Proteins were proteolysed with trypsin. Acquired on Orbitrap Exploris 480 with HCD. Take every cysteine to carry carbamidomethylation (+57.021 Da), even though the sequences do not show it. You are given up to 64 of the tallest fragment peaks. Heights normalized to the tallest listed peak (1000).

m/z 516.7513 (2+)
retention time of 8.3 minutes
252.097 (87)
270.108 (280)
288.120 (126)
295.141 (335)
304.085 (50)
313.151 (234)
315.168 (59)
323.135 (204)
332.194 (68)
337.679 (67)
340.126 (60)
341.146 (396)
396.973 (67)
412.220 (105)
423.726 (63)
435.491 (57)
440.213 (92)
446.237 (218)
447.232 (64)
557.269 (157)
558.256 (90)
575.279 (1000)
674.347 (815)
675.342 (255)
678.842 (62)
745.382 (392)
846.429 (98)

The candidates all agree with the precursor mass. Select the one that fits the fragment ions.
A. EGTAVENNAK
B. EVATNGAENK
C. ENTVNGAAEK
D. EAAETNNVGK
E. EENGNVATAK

EGTAVENNAK, listed as A.

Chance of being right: 99%
Ion assignments: 575.279 [y(5)] | 674.347 [y(6)] | 341.146 [b(4)-H2O] | 745.382 [y(7)] | 270.108 [b(3)-H2O] | 446.237 [y(4)] | 557.269 [y(5)-H2O] | 288.120 [b(3)] | 846.429 [y(8)] | 440.213 [b(5)-H2O] | 558.256 [y(5)-NH3] | 332.194 [y(3)] | 337.679 [y(6) 2+] | 315.168 [y(3)-NH3]